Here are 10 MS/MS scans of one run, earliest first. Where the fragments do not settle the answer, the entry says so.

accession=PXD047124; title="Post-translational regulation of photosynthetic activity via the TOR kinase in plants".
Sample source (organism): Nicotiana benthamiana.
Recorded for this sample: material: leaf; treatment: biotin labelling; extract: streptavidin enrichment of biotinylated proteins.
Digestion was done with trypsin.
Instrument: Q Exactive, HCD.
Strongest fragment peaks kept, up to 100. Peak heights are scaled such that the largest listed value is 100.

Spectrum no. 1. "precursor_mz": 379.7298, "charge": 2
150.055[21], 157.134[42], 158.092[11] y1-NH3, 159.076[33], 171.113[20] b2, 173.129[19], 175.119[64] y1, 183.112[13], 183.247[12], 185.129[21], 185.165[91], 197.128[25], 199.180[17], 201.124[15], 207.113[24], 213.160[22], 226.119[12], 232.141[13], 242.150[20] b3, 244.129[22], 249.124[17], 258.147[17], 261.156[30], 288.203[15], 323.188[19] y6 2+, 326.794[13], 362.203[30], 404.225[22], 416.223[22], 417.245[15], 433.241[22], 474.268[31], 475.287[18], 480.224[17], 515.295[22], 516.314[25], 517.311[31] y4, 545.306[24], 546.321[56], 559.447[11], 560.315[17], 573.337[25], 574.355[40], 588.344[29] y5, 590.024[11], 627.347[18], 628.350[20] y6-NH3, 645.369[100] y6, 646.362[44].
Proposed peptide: LGADKVR, tentative, 60%; else something unlisted, tentative, 40%

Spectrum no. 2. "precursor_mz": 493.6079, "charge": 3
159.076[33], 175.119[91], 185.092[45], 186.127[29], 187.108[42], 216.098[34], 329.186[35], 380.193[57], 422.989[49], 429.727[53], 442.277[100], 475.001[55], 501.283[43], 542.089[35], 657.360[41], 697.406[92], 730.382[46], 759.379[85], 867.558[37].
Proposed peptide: no peptide assigned

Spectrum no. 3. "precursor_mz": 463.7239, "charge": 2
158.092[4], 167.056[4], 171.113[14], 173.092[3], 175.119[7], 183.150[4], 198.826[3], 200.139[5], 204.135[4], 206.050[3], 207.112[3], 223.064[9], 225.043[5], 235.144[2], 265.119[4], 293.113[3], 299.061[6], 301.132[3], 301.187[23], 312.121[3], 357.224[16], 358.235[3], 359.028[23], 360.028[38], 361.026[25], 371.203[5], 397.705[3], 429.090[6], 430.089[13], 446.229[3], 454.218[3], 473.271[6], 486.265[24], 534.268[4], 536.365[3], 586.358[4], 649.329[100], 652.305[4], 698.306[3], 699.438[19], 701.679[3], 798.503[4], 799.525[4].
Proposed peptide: unknown
A peptide near this m/z would explain some peaks: KVLITAPGK (2+, m/z 463.81): y2 204.14, y3 301.19, y5 473.27, y6 586.36, y7 699.44, y8 798.50

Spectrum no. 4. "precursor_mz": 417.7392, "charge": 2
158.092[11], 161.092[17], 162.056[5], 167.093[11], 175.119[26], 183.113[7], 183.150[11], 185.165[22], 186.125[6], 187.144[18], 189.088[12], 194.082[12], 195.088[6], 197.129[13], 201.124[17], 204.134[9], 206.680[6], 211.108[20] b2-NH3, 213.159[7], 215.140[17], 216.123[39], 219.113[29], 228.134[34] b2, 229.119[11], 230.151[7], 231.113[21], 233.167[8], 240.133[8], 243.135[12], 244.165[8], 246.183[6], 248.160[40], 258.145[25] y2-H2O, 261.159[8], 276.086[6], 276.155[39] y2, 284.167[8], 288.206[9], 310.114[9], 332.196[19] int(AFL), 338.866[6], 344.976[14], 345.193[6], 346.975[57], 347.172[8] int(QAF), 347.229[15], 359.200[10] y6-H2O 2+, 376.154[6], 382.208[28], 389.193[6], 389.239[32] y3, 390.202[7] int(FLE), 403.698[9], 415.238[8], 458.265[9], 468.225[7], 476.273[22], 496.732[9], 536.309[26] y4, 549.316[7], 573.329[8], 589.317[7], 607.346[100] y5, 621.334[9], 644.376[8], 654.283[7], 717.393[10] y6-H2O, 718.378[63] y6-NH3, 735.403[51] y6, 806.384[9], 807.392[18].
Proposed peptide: VQAFLEK, fairly confident, 95%
Mods: none
Molecular formula: C39H63N9O11
Intensity explained: 38%
Residues whose order the peaks leave open: E6-K7

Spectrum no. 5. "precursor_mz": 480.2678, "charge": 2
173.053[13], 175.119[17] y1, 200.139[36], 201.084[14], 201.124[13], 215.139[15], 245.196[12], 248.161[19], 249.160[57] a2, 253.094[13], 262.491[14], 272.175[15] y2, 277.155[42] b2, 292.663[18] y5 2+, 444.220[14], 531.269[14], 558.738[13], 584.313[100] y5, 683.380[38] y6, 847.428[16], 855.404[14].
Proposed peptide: IYVPTNPR, leaning, 65%; else something unlisted, doubtful, 35%

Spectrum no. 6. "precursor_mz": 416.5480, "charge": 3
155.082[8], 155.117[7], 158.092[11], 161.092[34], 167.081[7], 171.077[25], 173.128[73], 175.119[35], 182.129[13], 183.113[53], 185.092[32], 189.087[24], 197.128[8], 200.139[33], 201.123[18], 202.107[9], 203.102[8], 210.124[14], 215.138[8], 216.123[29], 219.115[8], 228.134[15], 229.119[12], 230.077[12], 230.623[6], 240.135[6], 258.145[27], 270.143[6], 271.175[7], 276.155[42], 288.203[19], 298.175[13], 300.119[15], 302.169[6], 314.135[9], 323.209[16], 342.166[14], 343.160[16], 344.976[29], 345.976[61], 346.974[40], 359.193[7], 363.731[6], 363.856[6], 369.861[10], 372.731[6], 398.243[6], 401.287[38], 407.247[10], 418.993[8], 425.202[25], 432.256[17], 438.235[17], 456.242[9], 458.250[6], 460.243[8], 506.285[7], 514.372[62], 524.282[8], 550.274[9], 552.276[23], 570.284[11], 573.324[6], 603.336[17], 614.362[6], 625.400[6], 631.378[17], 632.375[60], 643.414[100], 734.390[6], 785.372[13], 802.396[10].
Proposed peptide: no peptide assigned

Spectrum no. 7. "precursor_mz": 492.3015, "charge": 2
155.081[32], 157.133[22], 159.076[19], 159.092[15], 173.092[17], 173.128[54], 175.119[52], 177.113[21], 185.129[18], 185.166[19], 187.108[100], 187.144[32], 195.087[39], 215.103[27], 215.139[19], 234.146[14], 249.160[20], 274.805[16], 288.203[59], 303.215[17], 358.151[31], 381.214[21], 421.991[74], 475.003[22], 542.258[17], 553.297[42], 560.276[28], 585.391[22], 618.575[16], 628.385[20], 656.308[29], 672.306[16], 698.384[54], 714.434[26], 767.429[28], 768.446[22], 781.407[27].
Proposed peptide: no confident match

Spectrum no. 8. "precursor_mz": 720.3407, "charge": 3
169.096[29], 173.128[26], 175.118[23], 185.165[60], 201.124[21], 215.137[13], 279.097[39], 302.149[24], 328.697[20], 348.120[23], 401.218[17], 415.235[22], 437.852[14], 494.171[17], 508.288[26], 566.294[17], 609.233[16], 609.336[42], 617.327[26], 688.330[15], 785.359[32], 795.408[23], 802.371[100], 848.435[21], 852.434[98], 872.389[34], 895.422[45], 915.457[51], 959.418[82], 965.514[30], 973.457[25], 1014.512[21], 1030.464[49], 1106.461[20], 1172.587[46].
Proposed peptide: unknown

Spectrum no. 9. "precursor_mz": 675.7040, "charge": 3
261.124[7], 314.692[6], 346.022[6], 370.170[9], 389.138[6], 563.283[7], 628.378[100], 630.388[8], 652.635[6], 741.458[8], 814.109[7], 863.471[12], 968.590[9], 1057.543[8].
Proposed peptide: no peptide assigned

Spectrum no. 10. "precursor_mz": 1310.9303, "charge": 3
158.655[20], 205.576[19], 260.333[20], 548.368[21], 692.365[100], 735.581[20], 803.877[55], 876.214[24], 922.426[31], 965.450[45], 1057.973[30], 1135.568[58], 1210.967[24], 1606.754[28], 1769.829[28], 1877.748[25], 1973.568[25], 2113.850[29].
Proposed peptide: no reliable match